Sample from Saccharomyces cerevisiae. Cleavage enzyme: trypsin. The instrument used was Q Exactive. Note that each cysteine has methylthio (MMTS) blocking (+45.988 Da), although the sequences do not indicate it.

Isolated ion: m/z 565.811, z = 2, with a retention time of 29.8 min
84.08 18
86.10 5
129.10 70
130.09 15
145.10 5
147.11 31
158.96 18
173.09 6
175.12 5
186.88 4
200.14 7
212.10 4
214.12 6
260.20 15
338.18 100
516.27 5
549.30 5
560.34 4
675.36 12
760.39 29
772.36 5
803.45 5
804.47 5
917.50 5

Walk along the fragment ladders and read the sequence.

Converting the precursor at m/z 565.811 (2+) to neutral mass gives 1129.607 Da.

From the C-terminus, the y series, with water plus one proton (19.018) as its origin:
y1 147.11: +128.09 = K
y2 260.20: +113.09 = L/I
y ion 560.34: +300.14 = a gap that may be H + Y, or N + W (this step gives no order)
y ion 675.36: +115.02 = D
y ion 803.45: +128.09 = K
y ion 917.50: +114.05 = N
How far from the last y ion to MH+? 213.11 = a gap that may be G + R, or N + V (this step gives no order)

b ladder, read from the N-terminal end, beginning with a proton (1.007):
b2 214.12: +213.11 = a gap that may be G + R, or N + V (this step gives no order)
b ion 772.36: +558.24 = a gap, not read here
Subtracting water and the last b ion from MH+: 340.24 = a gap, not read here

From b 772.36, y 560.34 and the neutral mass: 201.08 = a gap that may be N + S (this step gives no order)
From b 772.36, y 260.20 and the neutral mass: 99.06 = V

Sequence with mass gaps: [gap 213.11]NKD[gap 201.08]VLK. Read L as L or I.

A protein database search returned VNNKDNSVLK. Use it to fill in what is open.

The gap of 213.11 is VN, calculated 213.111.
The gap of 201.08 is NS, calculated 201.075.
Peptide mass: 1129.609 Da (calculated).

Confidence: confident
Fragment ions: Imm-K-17 at 84.08, Imm-L/I at 86.10, y1-18 at 129.10, y1-17 at 130.09, y1 at 147.11, b2 at 214.12, y2 at 260.20, y6^2 at 338.18, y9^2 at 516.27, y5 at 560.34, y6 at 675.36, b7 at 772.36, y7 at 803.45, y8 at 917.50